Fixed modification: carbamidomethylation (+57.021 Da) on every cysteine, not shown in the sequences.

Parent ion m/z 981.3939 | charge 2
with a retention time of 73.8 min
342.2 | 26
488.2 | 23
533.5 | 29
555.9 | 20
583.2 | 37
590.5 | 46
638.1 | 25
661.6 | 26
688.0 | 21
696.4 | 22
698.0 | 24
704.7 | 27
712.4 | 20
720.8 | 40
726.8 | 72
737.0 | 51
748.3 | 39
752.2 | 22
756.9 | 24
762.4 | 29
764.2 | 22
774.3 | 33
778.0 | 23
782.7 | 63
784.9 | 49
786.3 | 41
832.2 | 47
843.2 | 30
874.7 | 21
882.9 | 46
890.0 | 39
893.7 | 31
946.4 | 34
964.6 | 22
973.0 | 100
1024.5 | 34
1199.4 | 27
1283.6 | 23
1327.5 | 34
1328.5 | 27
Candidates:
- DNEEFESSFESAGNM(ox)PR [0.99]
PTMs: oxidation on M15
Mass error: -0.6 ppm
Matched intensity: 24%
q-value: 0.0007
Species: Homo sapiens
Marked peaks:
533.5: y4+
590.5: y5+
661.6: y6+
748.3: y7+
1024.5: y9+
1327.5: y12+
488.2: b4+
764.2: b6+
342.2: b3-NH3+
1283.6: b11-H2O+
1328.5: y12+ isotope

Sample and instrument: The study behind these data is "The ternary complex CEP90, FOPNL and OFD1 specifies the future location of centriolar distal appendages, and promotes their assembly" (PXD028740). This one is from Homo sapiens. BioID proximity labelling with FOPNL as bait was used to find proteins near the centrosomal pool of FOPNL in human cells. Centrosome-nucleus complexes from Flp-In HEK293 cells expressing myc-BirA-FOPNL or myc-BirA alone were purified on streptavidin and analysed by label-free LC-MS/MS, with 2 and 3 replicates respectively. Recorded for this sample: strain: HEK293 Flp-In T-REx; material: centrosome-nucleus complexes; extract: streptavidin pull-down (BioID). Proteins were digested with trypsin. Instrument: Orbitrap Fusion, CID. Expect fragment mass errors of up to 0.5 m/z.